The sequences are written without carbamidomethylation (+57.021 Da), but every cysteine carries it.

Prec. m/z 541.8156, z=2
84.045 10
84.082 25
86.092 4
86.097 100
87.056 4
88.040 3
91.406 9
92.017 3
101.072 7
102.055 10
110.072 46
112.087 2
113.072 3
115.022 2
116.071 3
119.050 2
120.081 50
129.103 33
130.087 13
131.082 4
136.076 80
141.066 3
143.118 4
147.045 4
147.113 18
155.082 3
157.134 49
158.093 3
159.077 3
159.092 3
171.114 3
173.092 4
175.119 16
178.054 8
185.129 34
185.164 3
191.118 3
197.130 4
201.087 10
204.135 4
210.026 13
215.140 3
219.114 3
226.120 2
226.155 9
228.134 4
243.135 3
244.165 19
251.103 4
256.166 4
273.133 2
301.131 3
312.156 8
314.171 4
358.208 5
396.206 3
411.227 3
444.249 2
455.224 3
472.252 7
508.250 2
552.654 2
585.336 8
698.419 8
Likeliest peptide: ALAELINNPK
ID confidence: 0.99
Explained intensity: 50%
Bond coverage: 8 of 9
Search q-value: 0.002
Measured neutral mass: 1081.617 Da
Cleavage: one end was not made by the enzyme
Stretches of unproven order: A1-L2
Fragment annotation: 84.045 [E-H2O immonium]; 84.082 [K-NH3 immonium]; 86.097 [L/I immonium]; 87.056 [N immonium]; 102.055 [E immonium]; 129.103 [y1-H2O]; 130.087 [y1-NH3]; 147.113 [y1]; 157.134 [a2]; 185.129 [b2]; 226.155 [y2-H2O]; 244.165 [y2]; 256.166 [b3]; 314.171 [internal LAE]; 358.208 [y3]; 455.224 [y4-NH3]; 472.252 [y4]; 585.336 [y5]; 698.419 [y6]

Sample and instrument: Sample from Glycine max. Sample details: strain: Williams 82; material: stem; genotype: GmIFS2-YFP transgenic; treatment: Sclerotinia sclerotiorum infection; extract: anti-GFP co-immunoprecipitation. Digestion was done with trypsin. MS used: Q Exactive.